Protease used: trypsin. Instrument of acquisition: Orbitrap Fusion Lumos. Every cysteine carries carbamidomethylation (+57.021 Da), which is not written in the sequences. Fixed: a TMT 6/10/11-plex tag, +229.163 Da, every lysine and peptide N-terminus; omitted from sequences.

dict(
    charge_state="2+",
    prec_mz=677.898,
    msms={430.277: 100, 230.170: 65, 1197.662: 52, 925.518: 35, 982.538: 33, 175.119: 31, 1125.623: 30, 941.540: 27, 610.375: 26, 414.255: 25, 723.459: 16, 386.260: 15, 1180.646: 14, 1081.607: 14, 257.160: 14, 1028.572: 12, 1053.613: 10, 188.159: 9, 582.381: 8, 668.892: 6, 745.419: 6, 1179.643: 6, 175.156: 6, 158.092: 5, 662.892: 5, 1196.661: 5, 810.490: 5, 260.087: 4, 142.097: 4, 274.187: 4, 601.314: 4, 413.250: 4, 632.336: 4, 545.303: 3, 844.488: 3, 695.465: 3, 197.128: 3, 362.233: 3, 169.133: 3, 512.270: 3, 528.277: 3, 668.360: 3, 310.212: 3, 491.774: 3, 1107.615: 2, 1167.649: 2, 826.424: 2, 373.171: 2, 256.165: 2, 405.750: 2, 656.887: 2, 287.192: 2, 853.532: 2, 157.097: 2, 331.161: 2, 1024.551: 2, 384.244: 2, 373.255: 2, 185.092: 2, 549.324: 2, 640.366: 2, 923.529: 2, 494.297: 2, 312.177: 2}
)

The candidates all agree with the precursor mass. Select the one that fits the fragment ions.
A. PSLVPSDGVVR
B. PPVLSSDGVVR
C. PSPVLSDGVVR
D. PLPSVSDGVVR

Option C: PSPVLSDGVVR.

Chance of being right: 0.99
Fragment ions: 175.119 y1, 274.187 y2, 373.255 y3, 430.277 y4, 545.303 y5, 632.336 y6, 745.419 y7, 844.488 y8, 941.540 y9, 1028.572 y10, 414.255 b2, 610.375 b4, 723.459 b5, 810.490 b6, 925.518 b7, 982.538 b8, 1081.607 b9, 158.092 y1-17, 257.160 y2-17, 413.250 y4-17, 528.277 y5-17, 923.529 y9-18, 386.260 a2, 582.381 a4, 695.465 a5, 1053.613 a9, 668.892 prec-18^2, 157.097 GV internal, 169.133 PV-28 internal, 185.092 SP internal, 197.128 PV internal, 256.165 GVV internal, 260.087 SDG internal, 310.212 PVL internal, 373.171 LSDG internal, 512.270 PVLSD internal, 230.170 whole tag